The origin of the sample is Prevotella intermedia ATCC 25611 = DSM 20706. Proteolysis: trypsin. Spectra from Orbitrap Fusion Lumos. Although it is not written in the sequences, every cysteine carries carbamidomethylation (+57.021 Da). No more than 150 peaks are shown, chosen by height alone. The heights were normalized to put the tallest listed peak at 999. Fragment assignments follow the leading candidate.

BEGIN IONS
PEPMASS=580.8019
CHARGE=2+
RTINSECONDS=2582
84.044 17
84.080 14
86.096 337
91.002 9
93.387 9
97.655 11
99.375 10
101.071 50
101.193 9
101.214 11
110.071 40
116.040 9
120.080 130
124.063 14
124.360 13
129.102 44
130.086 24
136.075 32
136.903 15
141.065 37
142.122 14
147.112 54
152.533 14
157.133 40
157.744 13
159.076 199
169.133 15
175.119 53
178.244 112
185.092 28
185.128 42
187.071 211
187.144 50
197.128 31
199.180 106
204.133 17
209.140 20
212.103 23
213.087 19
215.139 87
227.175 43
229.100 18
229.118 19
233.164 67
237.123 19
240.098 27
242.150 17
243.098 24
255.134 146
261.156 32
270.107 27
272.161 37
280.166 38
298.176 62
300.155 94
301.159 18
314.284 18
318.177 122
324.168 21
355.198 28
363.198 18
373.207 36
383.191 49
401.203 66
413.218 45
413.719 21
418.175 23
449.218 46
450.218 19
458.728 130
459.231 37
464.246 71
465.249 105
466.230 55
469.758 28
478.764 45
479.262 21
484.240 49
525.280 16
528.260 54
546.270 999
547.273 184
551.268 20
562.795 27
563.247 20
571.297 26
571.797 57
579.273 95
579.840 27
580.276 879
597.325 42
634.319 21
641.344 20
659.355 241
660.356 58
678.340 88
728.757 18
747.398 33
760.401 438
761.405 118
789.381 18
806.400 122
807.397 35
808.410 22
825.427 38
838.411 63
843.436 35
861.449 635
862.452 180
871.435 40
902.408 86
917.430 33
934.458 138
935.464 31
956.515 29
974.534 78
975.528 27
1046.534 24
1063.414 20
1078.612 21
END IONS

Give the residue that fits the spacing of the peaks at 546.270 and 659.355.
With a residue mass of 113.084, leucine or isoleucine (L/I) matches the gap of 113.085.

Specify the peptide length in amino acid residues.
The peptide is 12 residues long.

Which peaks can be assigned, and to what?
84.080,K-NH3 immonium
86.096,L/I immonium
129.102,y1-H2O
130.086,y1-NH3
147.112,y1
157.133,int. AL-CO
159.076,a2
185.128,int. AL
187.071,b2
187.144,int. LT-CO
197.128,int. LT-H2O
204.133,y2
215.139,int. LT
229.100,int. PM
261.156,y3
272.161,a3
300.155,b3
301.159,b3 13C
318.177,y4
373.207,a4
383.191,b4-H2O
401.203,b4
449.218,y5
450.218,y5 13C
478.764,y10-H2O²⁺
479.262,y10-H2O²⁺ 13C
484.240,b5-H2O
546.270,y6
547.273,y6 13C
571.797,precursor-H2O²⁺
597.325,b6-H2O
659.355,y7
660.356,y7 13C
760.401,y8
761.405,y8 13C
861.449,y9
862.452,y9 13C
956.515,y10-H2O
974.534,y10

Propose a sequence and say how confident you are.
  N(deam)ALTTLPMGGGK [0.99]

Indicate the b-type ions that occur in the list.
b2, b3 and b4.

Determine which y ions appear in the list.
y1, y2, y3, y4, y5, y6, y7, y8, y9 and y10.

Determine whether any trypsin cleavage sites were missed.
Zero missed sites.

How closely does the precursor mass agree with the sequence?
Theoretical m/z = 580.8026, thus error = -1.3 ppm.